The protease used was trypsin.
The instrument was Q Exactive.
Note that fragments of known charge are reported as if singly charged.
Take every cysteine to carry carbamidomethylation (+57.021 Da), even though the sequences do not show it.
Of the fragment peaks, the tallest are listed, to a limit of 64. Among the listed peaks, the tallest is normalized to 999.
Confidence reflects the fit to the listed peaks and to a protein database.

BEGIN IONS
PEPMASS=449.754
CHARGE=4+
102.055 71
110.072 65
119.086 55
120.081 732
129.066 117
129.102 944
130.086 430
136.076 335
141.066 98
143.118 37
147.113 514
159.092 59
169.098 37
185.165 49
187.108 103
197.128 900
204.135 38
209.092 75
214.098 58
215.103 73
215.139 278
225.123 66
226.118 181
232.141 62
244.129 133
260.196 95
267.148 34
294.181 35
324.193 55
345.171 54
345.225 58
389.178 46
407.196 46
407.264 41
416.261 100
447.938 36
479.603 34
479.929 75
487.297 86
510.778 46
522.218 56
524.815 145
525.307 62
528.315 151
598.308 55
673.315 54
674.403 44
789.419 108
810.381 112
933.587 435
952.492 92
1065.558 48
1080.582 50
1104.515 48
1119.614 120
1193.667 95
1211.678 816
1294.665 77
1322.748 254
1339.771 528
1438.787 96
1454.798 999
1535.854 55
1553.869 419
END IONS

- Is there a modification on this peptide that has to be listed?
  Nope.

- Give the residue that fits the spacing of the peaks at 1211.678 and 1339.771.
  The gap amounts to 128.093; the matching residue is lysine (K) at residue mass 128.095.

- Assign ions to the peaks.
    147.113 y1 +K
  260.196 y2 +I
  407.264 y3 +F
  204.135 y3 2+
  933.587 y8
  524.815 y9 2+ +D
  1211.678 y10 +Y
  1339.771 y11 +K
  1454.798 y12 +D
  1553.869 y13 +V
  129.102 y1-H2O
  130.086 y1-NH3
  1193.667 y10-H2O
  1322.748 y11-NH3
  1535.854 y13-H2O
  225.123 b2-H2O
  324.193 b3-H2O
  102.055 a1
  215.139 a2
  187.108 internal VD-CO
  215.103 internal VD
  244.129 internal DK
  522.218 internal DKYD
  120.081 imm. F
  136.076 imm. Y

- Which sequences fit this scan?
  ELVDKYDGLRTVFIK
Certainty: high

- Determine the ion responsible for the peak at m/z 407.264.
  m/z 407.264 is assigned as y3, that is, the last 3 residues (FIK), charge 1+.

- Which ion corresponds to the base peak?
  What appears at m/z 1454.798 is y12, namely the last 12 residues (DKYDGLRTVFIK), charge 1+.